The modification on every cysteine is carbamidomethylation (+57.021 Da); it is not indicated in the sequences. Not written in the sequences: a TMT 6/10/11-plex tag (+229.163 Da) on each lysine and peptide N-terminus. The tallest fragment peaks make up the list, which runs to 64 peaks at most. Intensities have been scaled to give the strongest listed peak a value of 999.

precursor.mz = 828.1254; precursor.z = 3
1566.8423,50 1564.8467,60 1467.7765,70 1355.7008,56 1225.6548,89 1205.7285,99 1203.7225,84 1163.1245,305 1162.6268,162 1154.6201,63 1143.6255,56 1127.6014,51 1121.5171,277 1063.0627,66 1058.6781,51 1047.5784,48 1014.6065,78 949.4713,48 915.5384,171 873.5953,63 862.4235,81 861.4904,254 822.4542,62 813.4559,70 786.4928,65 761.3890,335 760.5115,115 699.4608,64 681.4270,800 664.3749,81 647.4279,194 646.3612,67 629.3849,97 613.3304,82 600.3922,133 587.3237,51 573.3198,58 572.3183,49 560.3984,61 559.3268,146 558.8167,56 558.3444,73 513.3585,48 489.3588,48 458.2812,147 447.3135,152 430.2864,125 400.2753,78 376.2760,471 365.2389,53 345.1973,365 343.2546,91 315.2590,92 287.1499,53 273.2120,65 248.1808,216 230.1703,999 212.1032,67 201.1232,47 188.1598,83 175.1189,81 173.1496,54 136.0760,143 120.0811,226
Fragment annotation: 376.2760 -> y1 +K | 447.3135 -> y2 +A | 560.3984 -> y3 +L | 647.4279 -> y4 +S | 760.5115 -> y5 +L | 873.5953 -> y6 +L | 1058.6781 -> y8 +NA | 681.4270 -> y10^2 +FR | 861.4904 -> y14^2 | 345.1973 -> b1 +D | 458.2812 -> b2 +I | 559.3268 -> b3 +T | 646.3612 -> b4 +S | 761.3890 -> b5 +D | 949.4713 -> b7 +TS | 1121.5171 -> b9 +GD | 430.2864 -> a2 | 822.4542 -> precursor-NH3^3 | 201.1232 -> internal LS | 120.0811 -> imm(F) | 230.1703 -> intact tag
Candidate: DITSDTSGDFRNALLSLAK, probability 0.99
Molecular formula: C102[13C]8H182N26[15N]2O36; Theoretical neutral mass: 2481.3481 Da; Error: +2.5 ppm; Matched intensity: 58%; Bonds covered: 14 of 18; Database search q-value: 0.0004; From protein: Annexin A1 (ANXA1, P04083); Location: 167-185; Observed mass: 2481.354 Da

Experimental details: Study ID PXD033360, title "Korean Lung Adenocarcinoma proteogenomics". Sample origin: Homo sapiens. Conditions of this sample: material: lung tissue; clinical group: never-smoker lung adenocarcinoma without EGFR or ALK alteration; extract: tryptic peptides, high-pH reversed-phase fraction, global proteome; fraction: 8. The proteins were cleaved with trypsin. These are HCD spectra acquired on Q Exactive.